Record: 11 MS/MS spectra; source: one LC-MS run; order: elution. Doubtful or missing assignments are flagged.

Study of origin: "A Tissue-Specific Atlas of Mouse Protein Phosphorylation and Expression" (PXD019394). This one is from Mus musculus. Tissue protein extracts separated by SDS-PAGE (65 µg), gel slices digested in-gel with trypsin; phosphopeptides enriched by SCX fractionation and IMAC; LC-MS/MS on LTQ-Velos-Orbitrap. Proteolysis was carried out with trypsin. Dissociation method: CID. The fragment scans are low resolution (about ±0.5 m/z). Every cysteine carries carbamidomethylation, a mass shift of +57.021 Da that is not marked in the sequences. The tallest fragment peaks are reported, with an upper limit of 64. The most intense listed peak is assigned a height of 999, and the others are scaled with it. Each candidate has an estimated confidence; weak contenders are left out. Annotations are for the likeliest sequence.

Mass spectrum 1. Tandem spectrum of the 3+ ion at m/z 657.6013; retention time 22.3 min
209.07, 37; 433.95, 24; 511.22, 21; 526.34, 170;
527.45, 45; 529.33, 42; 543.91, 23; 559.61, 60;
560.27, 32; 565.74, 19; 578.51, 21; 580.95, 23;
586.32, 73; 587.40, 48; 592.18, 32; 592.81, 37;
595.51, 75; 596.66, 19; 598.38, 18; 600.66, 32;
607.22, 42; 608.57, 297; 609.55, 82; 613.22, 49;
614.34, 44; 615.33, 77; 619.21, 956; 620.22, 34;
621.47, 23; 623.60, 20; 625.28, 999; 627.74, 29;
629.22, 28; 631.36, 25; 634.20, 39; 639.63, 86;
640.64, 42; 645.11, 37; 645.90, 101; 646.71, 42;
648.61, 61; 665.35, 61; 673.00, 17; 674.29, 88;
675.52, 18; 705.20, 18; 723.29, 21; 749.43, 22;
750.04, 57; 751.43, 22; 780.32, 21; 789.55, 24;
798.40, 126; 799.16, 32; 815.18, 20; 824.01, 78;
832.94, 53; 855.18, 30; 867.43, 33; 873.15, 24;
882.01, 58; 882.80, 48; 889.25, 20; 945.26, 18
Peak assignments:
  526.34 y5
  780.32 y7
  867.43 y8
  798.40 y16^2
  882.01 y17^2
  209.07 b2
  639.63 b13^2
  665.35 y14-H3PO4^2
  832.94 y17-H3PO4^2
  674.29 b14-H3PO4^2
  751.43 b16-H3PO4^2
  625.28 p-H3PO4^3
  527.45 y5 isotope
Match: AHS[+79.9663]PAEGASSESSS[+79.9663]PGPKK (leaning); alternatively AHS[+79.9663]PAEGASSESS[+79.9663]SPGPKK (doubtful); alternatively AHS[+79.9663]PAEGASSES[+79.9663]SSPGPKK (doubtful)
These differ only in where the modification sits.

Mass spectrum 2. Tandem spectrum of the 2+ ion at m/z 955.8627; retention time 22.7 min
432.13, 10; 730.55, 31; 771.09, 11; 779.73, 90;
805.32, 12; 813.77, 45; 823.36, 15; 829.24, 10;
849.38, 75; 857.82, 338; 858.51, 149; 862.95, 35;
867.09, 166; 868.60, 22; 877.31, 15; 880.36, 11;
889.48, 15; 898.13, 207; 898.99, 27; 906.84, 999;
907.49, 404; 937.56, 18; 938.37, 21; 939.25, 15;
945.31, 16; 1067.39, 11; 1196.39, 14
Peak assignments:
  779.73 y13^2
  862.95 y14^2
  730.55 y13-H3PO4^2
  813.77 y14-H3PO4^2
  939.25 b9-H3PO4
  1067.39 b10-H3PO4
  938.37 a8
  906.84 p-H3PO4^2
Match: SVS[+79.9663]HGS[+79.9663]NHAQNAEEQR (leaning); alternatively S[+79.9663]VSHGS[+79.9663]NHAQNAEEQR (doubtful)
These differ only in where the modification sits.

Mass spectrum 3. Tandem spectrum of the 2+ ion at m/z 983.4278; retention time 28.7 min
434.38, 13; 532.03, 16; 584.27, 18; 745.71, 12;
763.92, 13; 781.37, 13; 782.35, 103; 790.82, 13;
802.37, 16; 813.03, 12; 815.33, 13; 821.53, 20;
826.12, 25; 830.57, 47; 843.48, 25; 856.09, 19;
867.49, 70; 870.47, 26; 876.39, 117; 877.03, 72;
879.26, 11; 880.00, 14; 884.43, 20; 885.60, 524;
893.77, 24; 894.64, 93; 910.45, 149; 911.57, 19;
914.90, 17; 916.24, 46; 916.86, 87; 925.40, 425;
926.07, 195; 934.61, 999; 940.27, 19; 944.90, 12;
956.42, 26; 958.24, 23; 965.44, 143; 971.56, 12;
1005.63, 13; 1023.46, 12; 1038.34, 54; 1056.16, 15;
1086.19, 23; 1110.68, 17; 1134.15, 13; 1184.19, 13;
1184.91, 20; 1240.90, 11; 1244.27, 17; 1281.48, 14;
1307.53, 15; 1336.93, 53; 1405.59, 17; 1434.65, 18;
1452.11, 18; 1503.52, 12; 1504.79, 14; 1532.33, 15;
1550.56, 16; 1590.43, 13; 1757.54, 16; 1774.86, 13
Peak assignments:
  782.35 y8
  910.45 y9
  830.57 y16-H3PO4^2
  870.47 y16-H2O^2
  532.03 b5-H3PO4
  925.40 b8-H2O
  926.07 b8-NH3
  958.24 b9-H3PO4
  1038.34 b9-H2O
  1086.19 b10-H3PO4
  934.61 p-H3PO4^2
  911.57 y9 isotope
Match: HAS[+79.9663]SS[+79.9663]PESLKPTPAPGSR (tentative); alternatively HASS[+79.9663]S[+79.9663]PESLKPTPAPGSR (doubtful); alternatively HAS[+79.9663]S[+79.9663]SPESLKPTPAPGSR (doubtful)
These differ only in where the modification sits.

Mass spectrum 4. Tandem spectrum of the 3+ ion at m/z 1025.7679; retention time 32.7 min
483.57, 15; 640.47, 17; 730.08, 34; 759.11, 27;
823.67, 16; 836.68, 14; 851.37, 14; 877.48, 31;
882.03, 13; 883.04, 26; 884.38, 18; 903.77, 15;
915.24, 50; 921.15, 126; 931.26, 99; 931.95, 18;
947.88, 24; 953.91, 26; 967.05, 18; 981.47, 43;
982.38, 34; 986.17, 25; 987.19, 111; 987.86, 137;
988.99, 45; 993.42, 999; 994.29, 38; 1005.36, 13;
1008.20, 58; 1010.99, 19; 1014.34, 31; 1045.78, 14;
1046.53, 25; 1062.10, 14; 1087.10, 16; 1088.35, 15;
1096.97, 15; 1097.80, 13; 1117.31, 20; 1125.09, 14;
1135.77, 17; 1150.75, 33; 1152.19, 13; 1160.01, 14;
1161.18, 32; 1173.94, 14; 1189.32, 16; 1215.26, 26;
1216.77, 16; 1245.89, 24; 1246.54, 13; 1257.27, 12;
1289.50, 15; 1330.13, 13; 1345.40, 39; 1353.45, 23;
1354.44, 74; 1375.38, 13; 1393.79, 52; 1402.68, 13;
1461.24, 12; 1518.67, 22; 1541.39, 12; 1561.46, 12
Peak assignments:
  759.11 y13^2
  931.26 y16^2
  953.91 y24^3
  1215.26 b10
  921.15 y24-H3PO4^3
  1117.31 b10-H3PO4
  987.19 b17-H2O^2
  1245.89 b22-H3PO4^2
  1353.45 b24-H3PO4^2
  1393.79 b24-H2O^2
  993.42 p-H3PO4^3
Match: TDDS[+79.9663]QEKTDDSQETQDSQKVELSEPR (tentative); alternatively T[+79.9663]DDSQEKTDDSQETQDSQKVELSEPR (doubtful); alternatively TDDSQEKT[+79.9663]DDSQETQDSQKVELSEPR (doubtful)
These differ only in where the modification sits.

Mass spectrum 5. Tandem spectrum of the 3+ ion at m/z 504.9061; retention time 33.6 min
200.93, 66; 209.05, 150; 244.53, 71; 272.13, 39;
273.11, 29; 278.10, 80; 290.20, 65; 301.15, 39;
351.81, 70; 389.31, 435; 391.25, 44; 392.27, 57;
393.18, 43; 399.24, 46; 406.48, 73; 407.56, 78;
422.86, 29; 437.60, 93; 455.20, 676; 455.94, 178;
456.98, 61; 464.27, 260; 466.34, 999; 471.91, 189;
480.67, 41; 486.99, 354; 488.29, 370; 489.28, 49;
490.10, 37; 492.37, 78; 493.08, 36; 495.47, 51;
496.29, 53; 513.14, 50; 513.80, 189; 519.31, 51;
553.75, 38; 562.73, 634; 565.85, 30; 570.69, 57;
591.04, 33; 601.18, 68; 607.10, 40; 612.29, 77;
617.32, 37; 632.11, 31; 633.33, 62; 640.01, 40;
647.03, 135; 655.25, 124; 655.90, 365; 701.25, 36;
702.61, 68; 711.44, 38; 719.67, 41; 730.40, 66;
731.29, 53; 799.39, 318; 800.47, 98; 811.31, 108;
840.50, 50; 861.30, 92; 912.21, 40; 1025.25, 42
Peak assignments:
  290.20 y2
  389.31 y3
  488.29 y4
  351.81 y6^2
  811.31 b6
  912.21 b7
  562.73 b9^2
  612.29 b10^2
  272.13 y2-H2O
  565.85 y10-H3PO4^2
  464.27 b8-H3PO4^2
  489.28 y4 isotope
Match: RQES[+79.9663]TETLVVDR (leaning); alternatively RQEST[+79.9663]ETLVVDR (doubtful)
These differ only in where the modification sits.

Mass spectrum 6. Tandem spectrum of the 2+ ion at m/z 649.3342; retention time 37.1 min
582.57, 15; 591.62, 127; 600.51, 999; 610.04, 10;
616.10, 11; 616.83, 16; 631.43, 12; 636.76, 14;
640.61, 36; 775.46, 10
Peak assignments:
  600.51 p-H3PO4^2
  640.61 p-H2O^2
Match: RVS[+79.9663]TLANTLSR (doubtful); alternatively RVSTLANTLS[+79.9663]R (doubtful); alternatively RVST[+79.9663]LANTLSR (doubtful); alternatively RVSTLANT[+79.9663]LSR (doubtful)
These differ only in where the modification sits.

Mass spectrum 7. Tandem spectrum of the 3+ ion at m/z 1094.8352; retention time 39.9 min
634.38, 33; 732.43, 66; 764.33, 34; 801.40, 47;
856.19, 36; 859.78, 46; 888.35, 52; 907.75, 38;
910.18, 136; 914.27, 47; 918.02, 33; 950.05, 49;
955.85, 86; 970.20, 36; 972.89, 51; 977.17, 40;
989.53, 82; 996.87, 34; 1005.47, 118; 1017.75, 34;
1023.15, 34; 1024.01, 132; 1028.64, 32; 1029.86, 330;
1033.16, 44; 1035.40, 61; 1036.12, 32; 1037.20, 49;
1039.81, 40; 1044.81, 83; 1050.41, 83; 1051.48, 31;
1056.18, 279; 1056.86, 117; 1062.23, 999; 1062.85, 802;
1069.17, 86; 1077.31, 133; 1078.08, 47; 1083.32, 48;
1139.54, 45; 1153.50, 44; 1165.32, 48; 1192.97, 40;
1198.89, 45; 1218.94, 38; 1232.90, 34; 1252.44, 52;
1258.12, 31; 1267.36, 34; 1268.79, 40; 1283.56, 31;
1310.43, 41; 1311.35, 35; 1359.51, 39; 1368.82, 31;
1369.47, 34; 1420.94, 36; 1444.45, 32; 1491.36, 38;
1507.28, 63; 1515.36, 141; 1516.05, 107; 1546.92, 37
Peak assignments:
  732.43 y6
  1069.17 y19^2
  989.53 b18^2
  634.38 y6-H3PO4
  801.40 b8-H2O
  1062.23 p-H3PO4^3
Match: SSELEGDTITLKPRPS[+79.9663]ADLTNSSAPS[+79.9663]PSHK (tentative); alternatively SSELEGDTITLKPRPS[+79.9663]ADLTNSSAPSPS[+79.9663]HK (doubtful); alternatively S[+79.9663]SELEGDTITLKPRPSADLTNSSAPS[+79.9663]PSHK (doubtful); alternatively SSELEGDTITLKPRPSADLTNSS[+79.9663]APS[+79.9663]PSHK (doubtful)
These differ only in where the modification sits.

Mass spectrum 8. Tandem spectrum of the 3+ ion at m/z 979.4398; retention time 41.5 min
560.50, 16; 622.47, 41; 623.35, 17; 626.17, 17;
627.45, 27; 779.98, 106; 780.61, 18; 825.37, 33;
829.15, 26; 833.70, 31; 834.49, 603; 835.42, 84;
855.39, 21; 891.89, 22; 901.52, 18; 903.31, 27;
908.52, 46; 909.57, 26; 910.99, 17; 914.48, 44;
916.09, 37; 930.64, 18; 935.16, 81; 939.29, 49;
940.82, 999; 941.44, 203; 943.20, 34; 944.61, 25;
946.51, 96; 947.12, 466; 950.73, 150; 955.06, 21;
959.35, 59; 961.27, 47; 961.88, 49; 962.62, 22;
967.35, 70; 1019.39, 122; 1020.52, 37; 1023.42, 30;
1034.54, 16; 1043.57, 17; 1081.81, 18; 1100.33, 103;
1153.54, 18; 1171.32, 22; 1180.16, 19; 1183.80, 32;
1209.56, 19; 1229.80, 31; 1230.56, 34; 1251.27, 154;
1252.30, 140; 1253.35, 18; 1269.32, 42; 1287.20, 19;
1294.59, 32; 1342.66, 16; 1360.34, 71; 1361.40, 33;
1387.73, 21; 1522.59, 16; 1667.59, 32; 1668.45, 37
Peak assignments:
  1019.39 y10
  1360.34 y13
  1667.59 y16
  834.49 y16^2
  1100.33 y21^2
  1269.32 b10
  959.35 b16^2
  825.37 y16-H2O^2
  961.27 b8-H3PO4
  1171.32 b10-H3PO4
  1251.27 b10-H2O
  779.98 b13-H2O^2
  950.73 b16-NH3^2 or b16-H2O^2
  947.12 p-H3PO4^3
  1020.52 y10 isotope
  1252.30 b10-H2O isotope
  1361.40 y13 isotope
  1668.45 y16 isotope
Match: ERERS[+79.9663]PGS[+79.9663]PLPPLPEDGEGSEVINSK (confident)
Calculated mass: 2935.3002 Da
Share of listed intensity explained: 47%
Backbone bonds with an ion: 4 of 25

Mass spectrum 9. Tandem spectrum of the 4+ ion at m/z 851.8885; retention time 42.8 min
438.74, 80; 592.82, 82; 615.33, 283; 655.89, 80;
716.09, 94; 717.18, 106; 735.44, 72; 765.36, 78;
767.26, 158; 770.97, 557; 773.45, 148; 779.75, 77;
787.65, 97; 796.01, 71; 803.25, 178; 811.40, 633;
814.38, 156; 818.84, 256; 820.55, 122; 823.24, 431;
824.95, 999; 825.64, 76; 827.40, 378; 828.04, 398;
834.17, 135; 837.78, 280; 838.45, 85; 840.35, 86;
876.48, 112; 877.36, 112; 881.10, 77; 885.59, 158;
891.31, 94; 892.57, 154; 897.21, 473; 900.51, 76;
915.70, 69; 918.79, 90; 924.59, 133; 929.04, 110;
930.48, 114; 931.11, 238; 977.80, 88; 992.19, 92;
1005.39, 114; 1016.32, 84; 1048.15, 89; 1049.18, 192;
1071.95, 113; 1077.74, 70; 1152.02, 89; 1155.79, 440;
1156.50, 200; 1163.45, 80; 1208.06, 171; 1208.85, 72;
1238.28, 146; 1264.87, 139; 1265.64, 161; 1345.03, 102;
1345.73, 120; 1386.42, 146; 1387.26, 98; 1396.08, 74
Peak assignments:
  615.33 y5
  876.48 y7
  438.74 y7^2
  1048.15 y17^2
  1238.28 y21^2
  930.48 b9
  655.89 b13^2
  796.01 b15^2
  1345.03 b24^2
  897.21 b24^3
  1396.08 b25^2
  915.70 y16-H3PO4^2
  824.95 b16-H3PO4^2
  735.44 b21-H3PO4^3
  811.40 b23-H3PO4^3
  827.40 p-H3PO4^4
Match: RQGLAETSSPVAIS[+79.9663]LRSDGS[+79.9663]ENLCTPQQSR (doubtful); alternatively RQGLAETSSPVAIS[+79.9663]LRS[+79.9663]DGSENLCTPQQSR (doubtful); alternatively RQGLAETSSPVAISLRS[+79.9663]DGS[+79.9663]ENLCTPQQSR (doubtful); alternatively RQGLAETSS[+79.9663]PVAISLRSDGS[+79.9663]ENLCTPQQSR (doubtful)
These differ only in where the modification sits.

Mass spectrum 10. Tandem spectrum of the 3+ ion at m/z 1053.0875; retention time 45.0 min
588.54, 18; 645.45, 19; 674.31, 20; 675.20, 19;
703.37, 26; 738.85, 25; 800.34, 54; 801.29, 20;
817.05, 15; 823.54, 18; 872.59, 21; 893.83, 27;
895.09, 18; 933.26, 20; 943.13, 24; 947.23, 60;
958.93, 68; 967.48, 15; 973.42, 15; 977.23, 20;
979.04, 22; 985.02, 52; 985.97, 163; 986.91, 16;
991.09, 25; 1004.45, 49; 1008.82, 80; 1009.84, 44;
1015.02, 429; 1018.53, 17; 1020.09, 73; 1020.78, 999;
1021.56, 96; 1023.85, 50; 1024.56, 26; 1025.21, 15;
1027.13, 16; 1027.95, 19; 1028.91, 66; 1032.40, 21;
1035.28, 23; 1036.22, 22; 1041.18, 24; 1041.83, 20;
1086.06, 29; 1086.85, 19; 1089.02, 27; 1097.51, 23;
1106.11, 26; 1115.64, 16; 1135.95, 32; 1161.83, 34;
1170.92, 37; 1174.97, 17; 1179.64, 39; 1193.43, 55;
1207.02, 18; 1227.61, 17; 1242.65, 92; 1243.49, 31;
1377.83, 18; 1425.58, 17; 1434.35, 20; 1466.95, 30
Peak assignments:
  893.83 y16^2
  985.97 y18^2
  1242.65 y22^2
  674.31 b6
  1086.06 y20-H3PO4^2
  1193.43 y22-H3PO4^2
  1020.78 p-H3PO4^3
Match: ADEENDSQMS[+79.9663]PSHSSADDHSNWFVIGSK (fairly confident)
Calculated mass: 3156.2404 Da
Share of listed intensity explained: 40%
Backbone bonds with an ion: 3 of 27

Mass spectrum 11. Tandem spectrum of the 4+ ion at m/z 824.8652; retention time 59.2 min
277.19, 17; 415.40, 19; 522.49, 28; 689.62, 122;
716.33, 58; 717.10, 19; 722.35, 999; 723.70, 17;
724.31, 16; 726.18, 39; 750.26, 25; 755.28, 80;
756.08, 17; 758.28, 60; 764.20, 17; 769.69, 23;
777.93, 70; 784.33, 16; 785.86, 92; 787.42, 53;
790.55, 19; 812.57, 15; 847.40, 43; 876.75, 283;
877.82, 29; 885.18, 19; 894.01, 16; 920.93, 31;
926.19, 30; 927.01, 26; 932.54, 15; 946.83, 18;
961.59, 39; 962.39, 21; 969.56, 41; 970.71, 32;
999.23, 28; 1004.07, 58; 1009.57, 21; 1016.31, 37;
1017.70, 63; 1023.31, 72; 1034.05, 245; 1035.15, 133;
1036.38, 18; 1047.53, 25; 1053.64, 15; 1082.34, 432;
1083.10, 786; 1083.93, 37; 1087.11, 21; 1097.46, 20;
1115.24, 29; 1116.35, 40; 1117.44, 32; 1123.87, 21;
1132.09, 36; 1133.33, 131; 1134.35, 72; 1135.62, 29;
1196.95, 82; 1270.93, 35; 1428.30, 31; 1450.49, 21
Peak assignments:
  1450.49 y11
  969.56 y16^2
  1034.05 y17^2
  689.62 y17^3
  1082.34 y18^2
  1132.09 y19^2
  1196.95 y20^2
  1133.33 b11
  777.93 y13-H3PO4^2
  1016.31 b10-H2O
  1116.35 b11-NH3
  722.35 y19-H3PO4^3 or y18^3
  876.75 y14^2 or y15-H3PO4^2
  1117.44 b11-NH3 isotope
  1134.35 b11 isotope
Match: ASAGQDDIFEVPESVVSDMEEERS[+79.9663]PSHLR (leaning); alternatively ASAGQDDIFEVPESVVSDMEEERSPS[+79.9663]HLR (doubtful); alternatively ASAGQDDIFEVPESVVS[+79.9663]DMEEERSPSHLR (doubtful)
These differ only in where the modification sits.